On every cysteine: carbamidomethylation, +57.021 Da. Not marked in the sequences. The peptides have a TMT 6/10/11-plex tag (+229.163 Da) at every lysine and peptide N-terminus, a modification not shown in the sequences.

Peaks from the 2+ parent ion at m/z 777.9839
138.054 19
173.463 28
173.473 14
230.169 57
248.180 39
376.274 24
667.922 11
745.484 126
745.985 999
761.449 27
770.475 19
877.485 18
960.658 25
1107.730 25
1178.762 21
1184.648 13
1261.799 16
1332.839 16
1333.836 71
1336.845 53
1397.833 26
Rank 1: M(ox)AFGGLKK
Estimated confidence: 90%
Mods: oxidation on M1 | Calculated mass: 1553.9572 Da | Error: -2.5 ppm | Matched intensity: 70% | Cleavages seen: 4 of 7 | From protein: Cytochrome c (CTHT_0002850, G0RZG2) | Residues: 85-92 | Protein's organism: Chaetomium thermophilum | Observed mass: 1553.953 Da
Ion assignments:
| m/z | ion |
|---|---|
| 230.169 | cleaved tag |
| 376.274 | y1 |
| 745.985 | parent-CH4SO++ |
| 960.658 | y5 |
| 1107.730 | y6 |
| 1178.762 | y7 |

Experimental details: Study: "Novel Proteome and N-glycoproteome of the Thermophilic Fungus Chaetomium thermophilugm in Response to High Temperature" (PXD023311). The specimen is from Thermochaetoides thermophila. Mycelium ground in liquid nitrogen, phenol extraction, trypsin digestion, TMT-10plex labelling, high-pH reversed-phase fractionation; HILIC glycopeptide enrichment with PNGase F deglycosylation; nanoLC-MS/MS data-dependent acquisition on Orbitrap. Sample details: strain: CGMCC 3.17990; material: mycelium; medium: CCM medium; time: 3 days growth; temperature: 30, 50 and 55 °C mixed in one TMT set; fraction: 14. Protease used: trypsin. Fragmentation was carried out by HCD, with Q Exactive Plus as the instrument.